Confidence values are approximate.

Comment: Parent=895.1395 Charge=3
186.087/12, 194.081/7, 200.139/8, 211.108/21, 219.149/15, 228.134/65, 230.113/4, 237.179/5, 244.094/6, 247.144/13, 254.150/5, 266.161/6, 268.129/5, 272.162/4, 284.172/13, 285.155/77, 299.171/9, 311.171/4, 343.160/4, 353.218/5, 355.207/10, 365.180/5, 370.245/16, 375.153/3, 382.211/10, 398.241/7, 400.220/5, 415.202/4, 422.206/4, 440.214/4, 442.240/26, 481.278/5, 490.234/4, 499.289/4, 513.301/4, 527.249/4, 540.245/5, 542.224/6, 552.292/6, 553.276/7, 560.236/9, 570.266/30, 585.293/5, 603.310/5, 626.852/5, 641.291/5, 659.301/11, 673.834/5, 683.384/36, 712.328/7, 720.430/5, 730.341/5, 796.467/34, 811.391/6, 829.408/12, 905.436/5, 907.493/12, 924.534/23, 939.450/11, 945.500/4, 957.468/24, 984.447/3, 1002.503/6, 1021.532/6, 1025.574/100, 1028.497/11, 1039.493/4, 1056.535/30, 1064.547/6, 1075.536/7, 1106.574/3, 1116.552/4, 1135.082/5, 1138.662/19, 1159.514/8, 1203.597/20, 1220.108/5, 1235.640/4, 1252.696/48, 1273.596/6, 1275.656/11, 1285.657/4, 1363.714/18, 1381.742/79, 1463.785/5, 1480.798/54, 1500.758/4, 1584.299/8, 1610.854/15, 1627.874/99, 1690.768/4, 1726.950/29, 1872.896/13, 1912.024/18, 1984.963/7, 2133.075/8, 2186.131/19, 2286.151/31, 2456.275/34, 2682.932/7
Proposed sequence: VQGLTGSEGQVFVENITQLLQSAHK
Assignment confidence: secure
Not ruled out: -
Modifications: none
Molecular formula: C117H191N33O39
Calculated monoisotopic mass: 2682.3977 Da
Explained intensity: 79%
Bonds covered: 20 of 24
Taxon: Rattus norvegicus
Peak labels: 186.087 -> internal QG, 200.139 -> a2, 211.108 -> b2-17, 219.149 -> internal VF-28, 228.134 -> b2, 230.113 -> internal TQ, 244.094 -> internal EN, 247.144 -> internal VF, 254.150 -> internal GLT-18, 266.161 -> y2-18, 268.129 -> b3-17, 272.162 -> internal GLT, 284.172 -> y2, 285.155 -> b3, 299.171 -> internal QGL, 343.160 -> internal VEN, 355.207 -> y3, 370.245 -> a4, 375.153 -> internal TGSE, 398.241 -> b4, 400.220 -> internal QGLT, 442.240 -> y4, 481.278 -> b5-18, 499.289 -> b5, 552.292 -> y5-18, 553.276 -> y5-17, 626.852 -> y11^2, 683.384 -> y6, 796.467 -> y7, 811.391 -> b9-18, 829.408 -> b9, 907.493 -> y8-17, 924.534 -> y8, 939.450 -> b10-18, 957.468 -> b10, 1025.574 -> y9, 1039.493 -> b11-17, 1056.535 -> b11, 1064.547 -> y19^2, 1135.082 -> y21-17^2, 1138.662 -> y10, 1203.597 -> b12, 1252.696 -> y11, 1285.657 -> b13-17, 1363.714 -> y12-18, 1381.742 -> y12, 1463.785 -> y13-17, 1480.798 -> y13, 1610.854 -> y14-17, 1627.874 -> y14, 1726.950 -> y15, 1912.024 -> y17, 2286.151 -> y21, 2456.275 -> y23

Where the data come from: Material from Rattus norvegicus was analysed. Protease: trypsin. Tandem mass spectra were obtained on Q Exactive.